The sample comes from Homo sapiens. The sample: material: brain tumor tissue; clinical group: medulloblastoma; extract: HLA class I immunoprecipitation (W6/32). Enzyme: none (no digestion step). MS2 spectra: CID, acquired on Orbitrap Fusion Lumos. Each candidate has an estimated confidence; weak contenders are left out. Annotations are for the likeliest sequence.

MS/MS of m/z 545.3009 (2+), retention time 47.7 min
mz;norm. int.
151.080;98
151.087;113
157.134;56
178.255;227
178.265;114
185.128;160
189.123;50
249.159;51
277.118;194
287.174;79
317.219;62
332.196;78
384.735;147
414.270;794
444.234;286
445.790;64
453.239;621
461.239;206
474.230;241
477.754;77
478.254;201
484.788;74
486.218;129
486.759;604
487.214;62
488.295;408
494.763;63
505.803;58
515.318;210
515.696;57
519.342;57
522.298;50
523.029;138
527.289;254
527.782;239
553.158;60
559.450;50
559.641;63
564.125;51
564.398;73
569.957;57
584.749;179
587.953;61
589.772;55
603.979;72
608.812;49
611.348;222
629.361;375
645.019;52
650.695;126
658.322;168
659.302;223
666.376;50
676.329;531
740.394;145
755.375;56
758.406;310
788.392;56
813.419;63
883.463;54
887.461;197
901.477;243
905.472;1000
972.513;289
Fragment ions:
189.12,y2
317.22,y3
414.27,y4
515.32,y5
629.36,y6
758.41,y7
905.47,y8
453.24,y8²⁺
185.13,b2
332.20,b3
461.24,b4
676.33,b6
901.48,b8
972.51,b9
486.76,b9²⁺
249.16,y5-H2O²⁺
611.35,y6-H2O
740.39,y7-H2O
887.46,y8-H2O
444.23,y8-H2O²⁺
658.32,b6-H2O
659.30,b6-NH3
755.38,b7-H2O
883.46,b8-H2O
477.75,b9-H2O²⁺
157.13,a2
277.12,int FE
Top hit: ALFENTPKAV
ID confidence: 99%
Alternative assignments: none close
PTMs: none | Mass error: +0.6 ppm | Explained intensity: 65% | Organism: Homo sapiens | Observed mass: 1088.587 Da | Stretches of unproven order: A1-L2